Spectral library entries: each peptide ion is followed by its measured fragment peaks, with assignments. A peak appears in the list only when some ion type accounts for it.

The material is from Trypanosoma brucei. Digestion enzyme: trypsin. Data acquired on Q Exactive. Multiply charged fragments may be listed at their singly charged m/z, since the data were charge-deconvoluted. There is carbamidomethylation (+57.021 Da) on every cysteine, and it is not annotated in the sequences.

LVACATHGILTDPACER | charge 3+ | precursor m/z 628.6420
- 102.055: 0.06 <immonium E>
- 110.072: 0.12 <immonium H>
- 143.118: 0.09 <int. VA-CO>
- 171.113: 0.10 <int. VA>
- 175.119: 0.16 <y1>
- 185.165: 0.51 <a2>
- 213.087: 0.05 <int. DP>
- 213.160: 0.21 <b2>
- 535.231: 0.05 <y4>
- 632.282: 1.00 <y5>
- 747.309: 0.05 <y6>
- 810.389: 0.07 <b8>
- 848.353: 0.10 <y7>
- 961.440: 0.15 <y8>
- 1131.546: 0.14 <y10>
- 1268.604: 0.15 <y11>
- 1653.736: 0.04 <y15-H2O>
- 1671.755: 0.35 <y15>
Estimated confidence: 0.99